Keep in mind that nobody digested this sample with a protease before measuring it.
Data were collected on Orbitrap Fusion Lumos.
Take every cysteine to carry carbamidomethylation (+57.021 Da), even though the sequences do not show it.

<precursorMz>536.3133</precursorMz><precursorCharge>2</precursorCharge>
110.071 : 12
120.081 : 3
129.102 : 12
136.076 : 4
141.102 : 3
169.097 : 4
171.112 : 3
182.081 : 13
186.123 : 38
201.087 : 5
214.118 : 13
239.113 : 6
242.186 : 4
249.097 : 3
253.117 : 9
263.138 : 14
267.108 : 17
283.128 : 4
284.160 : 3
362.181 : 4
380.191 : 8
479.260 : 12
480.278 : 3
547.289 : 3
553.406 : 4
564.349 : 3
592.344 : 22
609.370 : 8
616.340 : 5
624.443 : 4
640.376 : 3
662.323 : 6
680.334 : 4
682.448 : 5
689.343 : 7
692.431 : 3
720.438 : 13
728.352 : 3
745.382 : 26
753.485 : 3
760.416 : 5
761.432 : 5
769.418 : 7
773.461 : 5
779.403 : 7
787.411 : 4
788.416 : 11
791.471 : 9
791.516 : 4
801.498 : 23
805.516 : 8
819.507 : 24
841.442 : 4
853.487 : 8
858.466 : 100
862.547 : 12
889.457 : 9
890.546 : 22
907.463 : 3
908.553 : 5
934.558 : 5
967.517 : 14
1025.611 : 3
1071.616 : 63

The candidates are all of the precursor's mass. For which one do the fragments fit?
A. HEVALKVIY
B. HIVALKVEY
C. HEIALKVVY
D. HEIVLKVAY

Candidate D. Per candidate, the matched b and y ions number 5 for A, 3 for B, 8 for C and 13 for D.

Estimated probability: 99%
Matched peaks:
- 110.071: H immonium
- 136.076: Y immonium
- 182.081: y1
- 239.113: a2
- 249.097: b2-H2O
- 253.117: y2
- 267.108: b2
- 362.181: b3-H2O
- 380.191: b3
- 479.260: b4
- 480.278: y4
- 564.349: a5
- 592.344: b5
- 692.431: y6
- 720.438: b6
- 791.516: a7
- 801.498: b7-H2O
- 805.516: y7
- 819.507: b7
- 862.547: a8
- 890.546: b8
- 934.558: y8
- 1071.616: p
Another precursor seems to contribute: NVIERLQEA (2+, m/z 536.29): b2 214.118, y5 616.340, y6 745.382, b7 853.487, y7 858.466